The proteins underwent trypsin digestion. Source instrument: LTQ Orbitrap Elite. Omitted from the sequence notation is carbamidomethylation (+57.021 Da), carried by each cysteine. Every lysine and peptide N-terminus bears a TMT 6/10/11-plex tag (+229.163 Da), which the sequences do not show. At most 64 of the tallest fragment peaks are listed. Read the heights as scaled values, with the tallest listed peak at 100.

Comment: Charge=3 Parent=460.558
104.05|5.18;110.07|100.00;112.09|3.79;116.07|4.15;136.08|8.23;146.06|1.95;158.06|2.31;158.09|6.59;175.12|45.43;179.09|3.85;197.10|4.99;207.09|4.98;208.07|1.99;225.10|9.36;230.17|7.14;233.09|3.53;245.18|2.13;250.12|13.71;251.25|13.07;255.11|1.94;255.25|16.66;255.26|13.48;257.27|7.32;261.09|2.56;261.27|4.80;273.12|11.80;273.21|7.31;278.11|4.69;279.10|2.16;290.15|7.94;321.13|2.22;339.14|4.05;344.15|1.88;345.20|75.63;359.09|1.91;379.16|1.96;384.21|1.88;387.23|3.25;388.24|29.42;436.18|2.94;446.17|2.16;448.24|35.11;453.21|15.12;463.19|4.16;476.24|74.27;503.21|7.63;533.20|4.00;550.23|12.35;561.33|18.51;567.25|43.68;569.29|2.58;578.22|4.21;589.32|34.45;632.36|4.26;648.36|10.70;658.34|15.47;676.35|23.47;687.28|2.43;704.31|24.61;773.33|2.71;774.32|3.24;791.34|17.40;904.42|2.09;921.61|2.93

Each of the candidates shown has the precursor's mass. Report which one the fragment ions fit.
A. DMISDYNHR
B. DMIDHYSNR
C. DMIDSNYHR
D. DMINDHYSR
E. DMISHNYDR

Pick E, DMISHNYDR. Matched fragment ions of the b and y series: 8 for A, 6 for B, 6 for C, 6 for D and 11 for E.

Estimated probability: 99%
Peak assignments:
- 104.05: imm M
- 110.07: imm H
- 112.09: imm R-NH3
- 136.08: imm Y
- 158.09: y1-NH3
- 175.12: y1
- 197.10: int(SH-CO)
- 207.09: int(SH-H2O)
- 225.10: int(SH)
- 230.17: whole tag
- 250.12: int(NY-CO)
- 273.12: y2-NH3
- 278.11: int(NY)
- 279.10: int(YD)
- 290.15: y2
- 321.13: int(SHN-H2O)
- 339.14: int(SHN)
- 344.15: y5-NH3²⁺
- 345.20: b1
- 436.18: y3-NH3
- 448.24: a2
- 453.21: y3
- 476.24: b2
- 550.23: y4-NH3
- 561.33: a3
- 567.25: y4
- 589.32: b3
- 648.36: a4
- 658.34: b4-H2O
- 676.35: b4
- 687.28: y5-NH3
- 704.31: y5
- 773.33: y6-H2O
- 774.32: y6-NH3
- 791.34: y6
- 904.42: y7